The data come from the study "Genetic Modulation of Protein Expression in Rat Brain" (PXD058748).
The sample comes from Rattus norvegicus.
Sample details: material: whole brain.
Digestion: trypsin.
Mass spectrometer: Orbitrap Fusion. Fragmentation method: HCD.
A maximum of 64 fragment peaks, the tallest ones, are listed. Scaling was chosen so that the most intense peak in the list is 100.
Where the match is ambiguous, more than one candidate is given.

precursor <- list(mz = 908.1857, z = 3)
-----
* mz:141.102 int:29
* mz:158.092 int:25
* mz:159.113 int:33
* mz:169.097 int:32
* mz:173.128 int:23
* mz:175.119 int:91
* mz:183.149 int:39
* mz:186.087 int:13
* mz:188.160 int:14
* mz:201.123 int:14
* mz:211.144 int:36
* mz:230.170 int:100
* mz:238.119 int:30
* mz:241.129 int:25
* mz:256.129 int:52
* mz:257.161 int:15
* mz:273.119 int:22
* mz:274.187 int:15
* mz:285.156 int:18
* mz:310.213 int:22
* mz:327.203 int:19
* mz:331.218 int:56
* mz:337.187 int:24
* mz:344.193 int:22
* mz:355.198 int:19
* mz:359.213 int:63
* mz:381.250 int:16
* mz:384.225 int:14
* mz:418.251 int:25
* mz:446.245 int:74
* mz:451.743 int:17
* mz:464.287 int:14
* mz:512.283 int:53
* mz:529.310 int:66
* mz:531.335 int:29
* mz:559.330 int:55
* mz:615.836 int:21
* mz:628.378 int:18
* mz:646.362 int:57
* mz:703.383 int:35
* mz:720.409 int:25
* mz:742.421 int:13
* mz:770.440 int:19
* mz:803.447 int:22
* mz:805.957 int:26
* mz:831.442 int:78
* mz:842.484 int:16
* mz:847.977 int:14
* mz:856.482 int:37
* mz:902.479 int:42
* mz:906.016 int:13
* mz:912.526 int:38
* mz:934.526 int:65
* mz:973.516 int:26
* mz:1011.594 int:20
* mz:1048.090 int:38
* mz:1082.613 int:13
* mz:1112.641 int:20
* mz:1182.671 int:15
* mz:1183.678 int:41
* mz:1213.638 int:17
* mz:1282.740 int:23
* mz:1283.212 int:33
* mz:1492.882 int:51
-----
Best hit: [TMT6plex]-ESLSGQAATRPLVATVGLNVPASVR
Chance of being right: 99%
Runners-up: none found
Precursor error: +0.5 ppm
Cleavages seen: 20 of 24
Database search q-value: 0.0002
Species: Rattus norvegicus
Marked peaks:
m/z 141.102: PA-CO internal
m/z 158.092: y1-NH3
m/z 169.097: PA internal
m/z 173.128: SL-CO internal
m/z 175.119: y1
m/z 183.149: PL-CO internal
m/z 186.087: GQ internal
m/z 201.123: SL internal
m/z 211.144: PL internal
m/z 230.170: intact tag
m/z 238.119: PAS-H2O internal
m/z 256.129: PAS internal
m/z 257.161: y2-NH3
m/z 273.119: SGQ internal
m/z 274.187: y2
m/z 285.156: GLN internal
m/z 310.213: PLV internal
m/z 327.203: LNV internal
m/z 331.218: a1
m/z 344.193: y3-NH3
m/z 355.198: VPAS internal
m/z 359.213: b1
m/z 381.250: PLVA internal
m/z 384.225: VGLN internal
m/z 418.251: a2
m/z 446.245: b2
m/z 512.283: y5-NH3
m/z 529.310: y5
m/z 531.335: a3
m/z 559.330: b3
m/z 615.836: b10 2+
m/z 628.378: y6
m/z 646.362: b4
m/z 703.383: b5
m/z 742.421: y7
m/z 770.440: b13 2+
m/z 803.447: a6
m/z 805.957: b14 2+
m/z 831.442: b6
m/z 856.482: b15 2+
m/z 902.479: b7
m/z 906.016: b16 2+
m/z 912.526: y9
m/z 934.526: b17 2+
m/z 973.516: b8
m/z 1011.594: y10
m/z 1048.090: b19 2+
m/z 1082.613: y22 2+
m/z 1112.641: y11
m/z 1182.671: y24 2+
m/z 1183.678: y12
m/z 1213.638: b10-NH3
m/z 1282.740: y13
m/z 1492.882: y15